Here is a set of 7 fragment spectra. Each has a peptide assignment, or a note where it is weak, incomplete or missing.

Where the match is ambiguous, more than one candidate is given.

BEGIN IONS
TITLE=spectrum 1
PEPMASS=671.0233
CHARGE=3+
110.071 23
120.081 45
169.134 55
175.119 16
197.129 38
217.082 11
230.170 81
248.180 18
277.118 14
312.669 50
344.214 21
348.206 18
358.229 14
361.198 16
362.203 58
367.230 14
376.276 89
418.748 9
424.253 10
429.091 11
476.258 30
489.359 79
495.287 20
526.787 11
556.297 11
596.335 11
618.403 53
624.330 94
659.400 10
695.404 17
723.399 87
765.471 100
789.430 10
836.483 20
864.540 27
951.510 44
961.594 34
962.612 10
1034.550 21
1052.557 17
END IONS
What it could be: unassigned

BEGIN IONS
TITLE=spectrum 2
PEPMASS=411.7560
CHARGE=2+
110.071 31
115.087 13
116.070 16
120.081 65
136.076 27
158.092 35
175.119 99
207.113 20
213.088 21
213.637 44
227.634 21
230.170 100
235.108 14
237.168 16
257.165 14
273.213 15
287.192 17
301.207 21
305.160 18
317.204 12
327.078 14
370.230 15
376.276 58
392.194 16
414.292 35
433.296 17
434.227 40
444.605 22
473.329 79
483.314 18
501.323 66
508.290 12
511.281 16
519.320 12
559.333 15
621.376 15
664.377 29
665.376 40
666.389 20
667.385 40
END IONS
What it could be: not identified

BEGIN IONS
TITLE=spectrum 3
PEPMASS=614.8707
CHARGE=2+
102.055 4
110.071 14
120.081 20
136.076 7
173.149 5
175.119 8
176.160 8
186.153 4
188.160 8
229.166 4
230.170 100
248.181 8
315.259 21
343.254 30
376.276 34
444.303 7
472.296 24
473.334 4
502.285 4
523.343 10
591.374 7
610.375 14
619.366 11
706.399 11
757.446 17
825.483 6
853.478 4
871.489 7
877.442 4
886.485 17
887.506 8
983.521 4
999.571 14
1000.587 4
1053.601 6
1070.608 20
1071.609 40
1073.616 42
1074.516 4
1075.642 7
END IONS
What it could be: no reliable match

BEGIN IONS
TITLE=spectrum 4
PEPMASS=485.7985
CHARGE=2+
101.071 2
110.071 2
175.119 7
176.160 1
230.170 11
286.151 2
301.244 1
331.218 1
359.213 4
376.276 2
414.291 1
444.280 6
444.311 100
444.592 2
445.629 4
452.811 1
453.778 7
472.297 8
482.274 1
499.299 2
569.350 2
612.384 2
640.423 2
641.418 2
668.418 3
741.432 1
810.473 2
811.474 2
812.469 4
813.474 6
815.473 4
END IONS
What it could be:
1. (tmt)-ELPLGGR (0.60)
Peak identities: {"230.170": "whole tag", "472.297": "b2+", "175.119": "y1+", "359.213": "b1+", "612.384": "y6+", "499.299": "y5+", "569.350": "b3+", "482.274": "y5-NH3+", "331.218": "a1+"}

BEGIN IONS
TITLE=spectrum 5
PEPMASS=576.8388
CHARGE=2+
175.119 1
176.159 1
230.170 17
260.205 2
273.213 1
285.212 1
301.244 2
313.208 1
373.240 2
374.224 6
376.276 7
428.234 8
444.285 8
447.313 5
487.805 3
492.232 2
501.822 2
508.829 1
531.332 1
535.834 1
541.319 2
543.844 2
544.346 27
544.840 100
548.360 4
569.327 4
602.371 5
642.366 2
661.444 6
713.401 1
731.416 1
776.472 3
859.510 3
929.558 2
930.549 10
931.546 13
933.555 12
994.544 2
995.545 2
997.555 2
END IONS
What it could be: unidentified

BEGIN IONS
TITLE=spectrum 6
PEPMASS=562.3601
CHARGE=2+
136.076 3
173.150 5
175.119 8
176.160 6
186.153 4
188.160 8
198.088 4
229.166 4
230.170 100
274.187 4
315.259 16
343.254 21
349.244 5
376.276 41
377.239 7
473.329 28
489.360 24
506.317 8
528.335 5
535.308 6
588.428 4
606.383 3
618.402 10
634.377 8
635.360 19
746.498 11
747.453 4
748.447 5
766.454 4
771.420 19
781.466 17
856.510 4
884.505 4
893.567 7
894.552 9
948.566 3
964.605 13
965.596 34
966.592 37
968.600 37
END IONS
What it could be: unassigned

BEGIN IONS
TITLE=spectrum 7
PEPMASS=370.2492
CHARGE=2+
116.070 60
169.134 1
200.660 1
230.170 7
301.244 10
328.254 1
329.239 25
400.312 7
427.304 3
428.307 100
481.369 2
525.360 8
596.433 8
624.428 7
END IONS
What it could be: not identified

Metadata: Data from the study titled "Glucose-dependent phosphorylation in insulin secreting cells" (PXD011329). This sample is of Rattus norvegicus origin. The study asks how glucose stimulation changes protein phosphorylation and kinase activity over time in insulin-secreting rat beta-cells. INS-1E cells were exposed to high glucose (16.7 mM) or kept at low glucose (2.5 mM) for 5, 30 and 60 min. Samples were TMT10plex-multiplexed, so each run holds several conditions, and both phospho-enriched and non-enriched fractions were analysed. RIPA lysis, TCEP reduction, iodoacetamide alkylation, methanol/chloroform precipitation, trypsin/LysC digestion, TMT10plex labelling and pooling, TiO2 phosphopeptide enrichment; nano RP-LC MS/MS on an LTQ Orbitrap Elite with C18 PepMap columns. Proteolytic enzyme: trypsin. The mass spectrometer was LTQ Orbitrap Elite.